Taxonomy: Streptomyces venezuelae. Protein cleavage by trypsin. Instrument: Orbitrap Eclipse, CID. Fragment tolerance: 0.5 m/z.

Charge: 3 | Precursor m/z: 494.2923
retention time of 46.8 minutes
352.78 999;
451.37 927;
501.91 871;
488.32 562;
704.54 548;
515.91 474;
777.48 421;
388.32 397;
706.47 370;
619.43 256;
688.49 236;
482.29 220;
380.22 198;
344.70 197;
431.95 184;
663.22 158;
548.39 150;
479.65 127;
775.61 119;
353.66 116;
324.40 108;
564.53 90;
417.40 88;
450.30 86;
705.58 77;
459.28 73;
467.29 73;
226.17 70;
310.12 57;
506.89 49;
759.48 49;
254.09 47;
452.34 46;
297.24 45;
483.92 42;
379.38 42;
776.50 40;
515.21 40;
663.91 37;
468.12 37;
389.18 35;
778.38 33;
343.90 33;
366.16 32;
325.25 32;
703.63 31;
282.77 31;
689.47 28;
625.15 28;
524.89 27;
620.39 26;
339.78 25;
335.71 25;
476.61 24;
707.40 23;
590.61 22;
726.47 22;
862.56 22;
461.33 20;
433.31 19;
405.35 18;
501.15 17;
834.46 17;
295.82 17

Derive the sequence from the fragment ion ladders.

Charge 3+ and m/z 494.2923 put the neutral mass of the precursor at 1479.855 Da.

Take water plus a proton (19.018) as the start and read the y series from the C-terminus:
y1 451.37: +432.35 = K(+304.21)
y2 564.53: +113.16 = L/I
y? 704.54: +140.01 = a gap, not read here
y? 775.61: +71.07 = A
y? 862.56: +86.95 = S
The whole peptide (MH+) lies 618.30 above the last y ion, matching maybe Q + W, after taking off the terminal +304.21; order not shown

The b ladder begins at 1.007 (a proton) and is read from the N-terminus:
b? 548.39: +547.38 = maybe D + Q, or E + N, or G + W, or R + S, after taking off the terminal +304.21; order not shown
b? 619.43: +71.04 = A
b? 706.47: +87.04 = S
b? 777.48: +71.01 = A
b? 834.46: +56.98 = G
Beyond the last b ion, up to the whole peptide (MH+, less water): 628.39 = a gap, not read here

Across the two ladders, b 834.46 to the complement of y 564.53: 82.88 = a gap, not read here

That gives [gap 547.38]ASAG[gap 82.88]LK(+304.21); these steps do not settle the rest. Mass does not tell L from I, so L stands for either.

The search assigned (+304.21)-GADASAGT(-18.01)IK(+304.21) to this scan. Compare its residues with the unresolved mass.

- (+304.21)-GAD: calculated 547.293, observed 547.38
- T(-18.01): calculated 83.037, observed 82.88
Its calculated mass is 1479.854 Da, and the precursor gives 1479.855.

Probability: 90%
Peak identities: 352.78 is y4++ | 451.37 is y1+ | 488.32 is p-H2O+++ | 704.54 is y4+ | 515.91 is b9++ | 777.48 is b6+ | 388.32 is y5++ | 706.47 is b5+ | 619.43 is b4+ | 688.49 is b5-H2O+ | 344.70 is b5-H2O++ | 431.95 is y6++ | 548.39 is b3+ | 775.61 is y5+ | 324.40 is y3++ | 564.53 is y2+ | 450.30 is b8-H2O++ | 705.58 is y4+ isotope | 759.48 is b6-H2O+ | 452.34 is y1+ isotope | 776.50 is y5+ isotope | 778.38 is b6+ isotope | 282.77 is y2++ | 689.47 is b5-H2O+ isotope | 524.89 is y8++ | 620.39 is b4+ isotope | 707.40 is b5+ isotope | 862.56 is y6+ | 405.35 is a2+ | 834.46 is b7+